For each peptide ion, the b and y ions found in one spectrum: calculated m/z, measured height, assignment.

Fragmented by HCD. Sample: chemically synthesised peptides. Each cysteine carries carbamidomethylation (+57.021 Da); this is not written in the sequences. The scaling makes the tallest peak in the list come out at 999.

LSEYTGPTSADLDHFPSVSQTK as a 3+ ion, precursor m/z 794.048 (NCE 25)
mz[147.113]=92 = y1+
mz[201.123]=248 = b2+
mz[330.166]=157 = b3+
mz[463.251]=47 = y4+
mz[493.229]=105 = b4+
mz[594.277]=69 = b5+
mz[651.298]=75 = b6+
mz[722.857]=51 = y13++
mz[746.404]=227 = y7+
mz[766.373]=174 = y14++
mz[865.423]=544 = y16++
mz[893.934]=999 = y17++
mz[944.458]=845 = y18++
mz[1025.990]=332 = y19++
mz[1090.511]=166 = y20++
mz[1134.027]=152 = y21++

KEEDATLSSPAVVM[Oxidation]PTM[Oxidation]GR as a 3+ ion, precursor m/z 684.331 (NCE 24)
mz[175.119]=40 = y1+
mz[289.142]=130 = y5++
mz[362.659]=143 = y6++
mz[412.194]=221 = y7++
mz[461.728]=71 = y8++
mz[480.223]=30 = y4+
mz[529.754]=53 = b10++
mz[545.773]=445 = y10++
mz[565.272]=158 = b11++
mz[573.251]=42 = b5+
mz[577.276]=999 = y5+
mz[589.289]=60 = y11++
mz[614.806]=240 = b12++
mz[664.341]=137 = b13++
mz[674.299]=77 = b6+
mz[724.312]=485 = y6+
mz[737.858]=81 = b14++
mz[787.383]=116 = b7+
mz[823.380]=382 = y7+
mz[874.415]=73 = b8+
mz[922.448]=150 = y8+
mz[961.447]=254 = b9+
mz[993.486]=37 = y9+
mz[1090.538]=70 = y10+
mz[1129.537]=252 = b11+
mz[1228.606]=176 = b12+

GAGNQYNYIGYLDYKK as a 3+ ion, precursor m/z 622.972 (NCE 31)
mz[129.066]=158 = b2+
mz[147.113]=65 = y1+
mz[186.087]=43 = b3+
mz[275.208]=91 = y2+
mz[277.153]=28 = y4++
mz[300.130]=121 = b4+
mz[333.695]=26 = y5++
mz[415.226]=38 = y6++
mz[428.189]=29 = b5+
mz[438.271]=179 = y3+
mz[443.737]=86 = y7++
mz[500.279]=48 = y8++
mz[553.298]=181 = y4+
mz[581.811]=53 = y9++
mz[591.252]=25 = b6+
mz[638.832]=65 = y10++
mz[666.382]=225 = y5+
mz[705.295]=77 = b7+
mz[720.364]=97 = y11++
mz[784.393]=36 = y12++
mz[829.445]=113 = y6+
mz[841.415]=19 = y13++
mz[868.358]=88 = b8+
mz[869.925]=70 = y14++
mz[886.467]=999 = y7+
mz[981.442]=6 = b9+
mz[999.551]=240 = y8+
mz[1162.614]=92 = y9+
mz[1276.657]=70 = y10+
mz[1439.721]=42 = y11+